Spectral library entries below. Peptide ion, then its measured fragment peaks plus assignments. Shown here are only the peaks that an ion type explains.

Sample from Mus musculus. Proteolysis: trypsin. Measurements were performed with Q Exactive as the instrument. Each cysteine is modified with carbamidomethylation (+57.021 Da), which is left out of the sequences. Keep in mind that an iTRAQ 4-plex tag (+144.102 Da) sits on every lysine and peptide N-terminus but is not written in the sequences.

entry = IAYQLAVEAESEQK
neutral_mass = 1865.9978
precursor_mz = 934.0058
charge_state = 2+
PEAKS
136.075:27 <imm Y>
145.108:90 <cleaved tag>
185.128:11 <int(LA)>
201.122:10 <int(VE-CO)>
229.117:12 <int(VE)>
230.197:23 <a1>
258.193:42 <b1>
291.214:85 <y1>
300.155:12 <int(AVE)>
313.186:10 <int(QLA)>
329.230:59 <b2>
363.165:12 <int(AYQ)>
401.261:14 <y2-H2O>
402.246:51 <y2-NH3>
419.274:46 <y2>
464.299:51 <a3>
492.295:71 <b3>
530.302:16 <y3-H2O>
548.313:21 <y3>
592.355:17 <a4>
617.336:11 <y4-H2O>
620.352:100 <b4>
635.349:56 <y4>
733.436:36 <b5>
746.376:11 <y5-H2O>
764.387:19 <y5>
796.410:11 <y13-H2O(2+)>
804.471:26 <b6>
835.428:39 <y6>
946.462:14 <y7-H2O>
964.466:26 <y7>
1063.531:25 <y8>
1116.562:13 <y9-H2O>
1134.564:18 <y9>
1247.649:17 <y10>
Match confidence: 99%

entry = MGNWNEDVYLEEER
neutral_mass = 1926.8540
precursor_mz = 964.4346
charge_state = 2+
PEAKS
112.087:8 <imm R-NH3>
136.076:36 <imm Y>
145.109:68 <cleaved tag>
158.092:18 <y1-NH3>
159.091:17 <imm W>
175.119:100 <y1>
231.097:7 <int(EE-CO)>
241.082:11 <int(EE-H2O)>
243.134:12 <int(LE)>
244.092:14 <int(NE)>
248.154:24 <a1>
259.092:10 <int(EE)>
263.139:10 <int(VY)>
276.150:29 <b1>
287.135:16 <y2-NH3>
301.130:9 <int(NW)>
304.161:74 <y2>
359.119:13 <int(NED)>
415.194:7 <y3-H2O>
416.178:8 <y3-NH3>
419.219:39 <a3>
433.203:33 <y3>
447.214:96 <b3>
458.189:12 <int(NEDV)>
562.247:16 <y4>
605.300:35 <a4>
633.296:13 <b4>
658.308:8 <y5-NH3>
675.330:7 <y5>
730.310:7 <b5-NH3>
747.339:20 <b5>
838.393:28 <y6>
876.381:10 <b6>
937.462:88 <y7>
974.375:21 <b7-NH3>
991.406:58 <b7>
1052.489:21 <y8>
1090.470:17 <b8>
1163.522:10 <y9-H2O>
1181.528:16 <y9>
1295.584:20 <y10>
1481.655:7 <y11>
Match confidence: 99%

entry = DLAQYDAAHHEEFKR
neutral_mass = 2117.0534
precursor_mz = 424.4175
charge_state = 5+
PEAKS
101.071:8 <imm Q>
110.071:100 <imm H>
120.081:49 <imm F>
136.076:88 <imm Y>
145.109:23 <cleaved tag>
159.077:13 <int(DA-CO)>
175.119:26 <y1>
181.109:7 <int(AH-CO)>
187.072:8 <int(DA)>
209.104:10 <int(AH)>
239.114:6 <int(HE-CO)>
251.102:6 <int(YD-CO)>
260.136:63 <b1>
267.109:10 <int(HE)>
275.125:9 <int(HH)>
279.097:10 <int(YD)>
280.141:5 <int(AAH)>
297.696:7 <y3(2+)>
345.226:16 <a2>
362.218:5 <y4(2+)>
373.221:50 <b2>
376.201:13 <y7(3+)>
416.262:7 <a3>
426.739:15 <y5(2+)>
444.258:34 <b3>
495.268:58 <y6(2+)>
563.798:13 <y7(2+)>
572.313:7 <b4>
594.386:8 <y3>
599.318:6 <y8(2+)>
723.428:12 <y4>
852.471:23 <y5>
989.530:16 <y6>
Match confidence: 99%

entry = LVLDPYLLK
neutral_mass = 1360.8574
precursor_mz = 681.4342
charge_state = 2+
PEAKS
136.076:32 <imm Y>
145.108:32 <cleaved tag>
230.198:15 <a1>
233.128:9 <int(PY-CO)>
258.193:46 <b1>
261.123:19 <int(PY)>
291.215:69 <y1>
329.267:6 <a2>
357.262:31 <b2>
374.207:19 <int(PYL)>
376.149:6 <int(DPY)>
404.299:48 <y2>
442.349:7 <a3>
470.346:17 <b3>
487.289:6 <int(PYLL)>
489.234:6 <int(LDPY)>
517.382:26 <y3>
585.373:55 <b4>
777.499:100 <y5>
845.487:5 <b6>
892.529:11 <y6>
1005.618:9 <y7>
1104.680:7 <y8>
Match confidence: 99%

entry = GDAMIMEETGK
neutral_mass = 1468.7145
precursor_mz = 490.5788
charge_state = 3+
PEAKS
102.055:16 <imm E>
104.053:10 <imm M>
145.108:21 <cleaved tag>
291.215:100 <y1>
317.158:13 <b2>
348.237:31 <y2>
388.195:47 <b3>
449.285:25 <y3>
519.236:64 <b4>
560.320:14 <y4-H2O>
578.326:19 <y4>
632.321:25 <b5>
689.353:5 <y5-H2O>
707.371:7 <y5>
Match confidence: 99%